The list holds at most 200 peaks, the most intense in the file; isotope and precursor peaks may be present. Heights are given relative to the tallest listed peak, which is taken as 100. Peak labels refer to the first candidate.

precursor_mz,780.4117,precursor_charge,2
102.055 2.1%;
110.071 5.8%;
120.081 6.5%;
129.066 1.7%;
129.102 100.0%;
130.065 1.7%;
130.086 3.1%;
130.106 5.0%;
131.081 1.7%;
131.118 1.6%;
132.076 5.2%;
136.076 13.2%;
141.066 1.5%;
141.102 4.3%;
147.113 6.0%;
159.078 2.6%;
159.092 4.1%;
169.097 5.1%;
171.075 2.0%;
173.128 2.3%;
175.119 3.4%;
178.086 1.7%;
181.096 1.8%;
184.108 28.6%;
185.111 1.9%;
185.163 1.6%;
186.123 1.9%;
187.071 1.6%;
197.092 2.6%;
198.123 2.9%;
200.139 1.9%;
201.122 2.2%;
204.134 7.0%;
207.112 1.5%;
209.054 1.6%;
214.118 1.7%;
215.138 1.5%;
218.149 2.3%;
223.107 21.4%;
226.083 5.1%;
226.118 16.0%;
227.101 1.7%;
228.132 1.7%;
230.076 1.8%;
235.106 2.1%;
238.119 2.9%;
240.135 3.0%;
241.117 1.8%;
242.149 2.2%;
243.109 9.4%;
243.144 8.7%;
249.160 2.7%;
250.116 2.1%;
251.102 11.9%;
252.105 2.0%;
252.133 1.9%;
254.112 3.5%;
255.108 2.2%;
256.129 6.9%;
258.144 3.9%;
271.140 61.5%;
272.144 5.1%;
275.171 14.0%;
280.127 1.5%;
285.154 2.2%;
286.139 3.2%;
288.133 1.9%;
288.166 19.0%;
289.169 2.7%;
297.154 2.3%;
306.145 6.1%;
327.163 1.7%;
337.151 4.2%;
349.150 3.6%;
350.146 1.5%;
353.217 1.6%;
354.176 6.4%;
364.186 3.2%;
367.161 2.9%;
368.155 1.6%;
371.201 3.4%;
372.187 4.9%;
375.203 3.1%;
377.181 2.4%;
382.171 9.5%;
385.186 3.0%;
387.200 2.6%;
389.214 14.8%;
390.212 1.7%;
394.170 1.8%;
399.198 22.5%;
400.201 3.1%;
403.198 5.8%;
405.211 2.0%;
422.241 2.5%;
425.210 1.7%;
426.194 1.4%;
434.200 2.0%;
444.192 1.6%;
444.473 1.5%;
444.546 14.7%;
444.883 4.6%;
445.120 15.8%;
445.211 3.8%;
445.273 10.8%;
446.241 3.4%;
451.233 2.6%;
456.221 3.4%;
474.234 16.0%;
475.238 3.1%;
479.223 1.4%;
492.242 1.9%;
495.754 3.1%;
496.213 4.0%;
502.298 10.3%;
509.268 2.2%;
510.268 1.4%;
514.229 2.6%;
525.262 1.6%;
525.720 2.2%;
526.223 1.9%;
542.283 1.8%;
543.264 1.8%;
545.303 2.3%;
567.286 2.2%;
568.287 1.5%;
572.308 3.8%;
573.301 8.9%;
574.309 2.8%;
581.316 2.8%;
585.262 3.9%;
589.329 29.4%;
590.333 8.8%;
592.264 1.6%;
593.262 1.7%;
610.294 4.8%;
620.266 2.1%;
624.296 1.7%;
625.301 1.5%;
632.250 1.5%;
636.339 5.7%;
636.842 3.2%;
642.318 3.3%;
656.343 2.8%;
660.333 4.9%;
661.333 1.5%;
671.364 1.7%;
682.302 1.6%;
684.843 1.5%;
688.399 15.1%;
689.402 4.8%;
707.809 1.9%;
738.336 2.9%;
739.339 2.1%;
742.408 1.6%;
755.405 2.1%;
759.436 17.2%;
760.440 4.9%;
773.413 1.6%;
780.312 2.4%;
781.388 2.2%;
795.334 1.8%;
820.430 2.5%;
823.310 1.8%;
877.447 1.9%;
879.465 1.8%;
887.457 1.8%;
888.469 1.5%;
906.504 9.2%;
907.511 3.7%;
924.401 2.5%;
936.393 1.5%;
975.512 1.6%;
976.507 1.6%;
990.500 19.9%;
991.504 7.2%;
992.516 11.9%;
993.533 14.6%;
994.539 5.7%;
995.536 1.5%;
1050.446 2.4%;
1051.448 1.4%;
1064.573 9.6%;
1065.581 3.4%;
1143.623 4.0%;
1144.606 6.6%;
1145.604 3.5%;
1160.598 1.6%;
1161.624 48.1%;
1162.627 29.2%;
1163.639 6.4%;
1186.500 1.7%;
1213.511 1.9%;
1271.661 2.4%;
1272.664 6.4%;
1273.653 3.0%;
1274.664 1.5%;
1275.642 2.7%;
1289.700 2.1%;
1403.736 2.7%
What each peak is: 147.113: y1, 218.149: y2, 275.171: y3, 389.214: y4, 502.298: y5, 589.329: y6, 688.399: y7, 759.436: y8, 906.504: y9, 993.533: y10, 1064.573: y11, 1161.624: y12, 581.316: y12^2, 1403.736: y14, 271.140: b2, 399.198: b3, 567.286: b5, 130.086: y1-NH3, 200.139: y2-H2O, 201.122: y2-NH3, 258.144: y3-NH3, 372.187: y4-NH3, 572.308: y6-NH3, 742.408: y8-NH3, 1143.623: y12-H2O, 1144.606: y12-NH3, 1271.661: y13-H2O, 1272.664: y13-NH3, 636.339: y13-H2O^2, 254.112: b2-NH3, 382.171: b3-NH3, 479.223: b4-NH3, 129.102: a1, 243.144: a2, 371.201: a3, 129.066: internal-GA, 141.102: internal-PA-CO, 169.097: internal-PA, 198.123: internal-QP-CO, 207.112: internal-SF-CO, 226.118: internal-QP, 228.132: internal-LN, 235.106: internal-SF, 238.119: internal-PAS-H2O, 243.109: internal-NQ, 256.129: internal-PAS, 285.154: internal-LNG, 288.133: internal-ASF-H2O, 297.154: internal-QPA, 306.145: internal-ASF, 377.181: internal-ASFA, 403.198: internal-PASF, 405.211: internal-SFAV, 474.234: internal-PASFA, 573.301: internal-PASFAV, 120.081: imm. F, 130.106: a1 iso1, 272.144: b2 iso1, 400.201: b3 iso1, 475.238: internal-PASFA iso1, 568.287: b5 iso1, 574.309: internal-PASFAV iso1, 590.333: y6 iso1, 636.842: y13-H2O^2 iso1, 689.402: y7 iso1, 760.440: y8 iso1, 907.511: y9 iso1, 994.539: y10 iso1, 995.536: y10 iso2, 1065.581: y11 iso1, 1145.604: y12-NH3 iso1, 1162.627: y12 iso1, 1163.639: y12 iso2
Top hit: (+57.02)-VNQPASFAVSLNGAK, 80%

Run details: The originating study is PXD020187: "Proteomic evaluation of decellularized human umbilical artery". The sample was sourced from Homo sapiens. Recorded for this sample: material: umbilical artery; treatment: native (not decellularized). Digestion: trypsin. Precursors were fragmented using HCD; instrument: LTQ.